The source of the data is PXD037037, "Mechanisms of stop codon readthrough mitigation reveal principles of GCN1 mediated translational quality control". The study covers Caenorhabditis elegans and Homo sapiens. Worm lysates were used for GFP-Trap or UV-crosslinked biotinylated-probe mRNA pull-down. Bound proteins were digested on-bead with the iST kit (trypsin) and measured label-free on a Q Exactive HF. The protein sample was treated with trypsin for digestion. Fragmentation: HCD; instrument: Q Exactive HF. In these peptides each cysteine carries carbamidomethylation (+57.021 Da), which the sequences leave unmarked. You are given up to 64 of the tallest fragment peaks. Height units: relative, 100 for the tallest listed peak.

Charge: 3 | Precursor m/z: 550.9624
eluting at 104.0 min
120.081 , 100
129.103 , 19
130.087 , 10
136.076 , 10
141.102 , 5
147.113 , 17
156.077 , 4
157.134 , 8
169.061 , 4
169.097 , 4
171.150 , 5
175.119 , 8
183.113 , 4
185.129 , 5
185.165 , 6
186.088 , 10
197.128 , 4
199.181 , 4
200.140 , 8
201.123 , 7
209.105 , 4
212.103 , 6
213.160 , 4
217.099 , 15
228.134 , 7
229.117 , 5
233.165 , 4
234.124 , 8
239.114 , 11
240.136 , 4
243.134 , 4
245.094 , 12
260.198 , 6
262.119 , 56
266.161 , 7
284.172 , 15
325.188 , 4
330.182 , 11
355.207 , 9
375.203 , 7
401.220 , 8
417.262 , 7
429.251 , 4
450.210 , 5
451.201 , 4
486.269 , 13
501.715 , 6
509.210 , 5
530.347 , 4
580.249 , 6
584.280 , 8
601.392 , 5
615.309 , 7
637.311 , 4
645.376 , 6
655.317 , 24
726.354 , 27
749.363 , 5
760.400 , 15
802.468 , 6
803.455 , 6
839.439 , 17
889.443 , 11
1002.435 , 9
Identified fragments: y1 +K (147.113), y2 +I (260.198), y5 +LEV (601.392), y7 +SN[Deamidated] (803.455), b2 +TH (239.114), b4 +PN (450.210), b7 +IEG (749.363), y1-H2O (129.103), y1-NH3 (130.087), b4-NH3²⁺ (217.099)
Putative peptide: THPNIEGVSN[Deamidated]LEVIK
Confidence: 80%
Alternatives: something else, 20%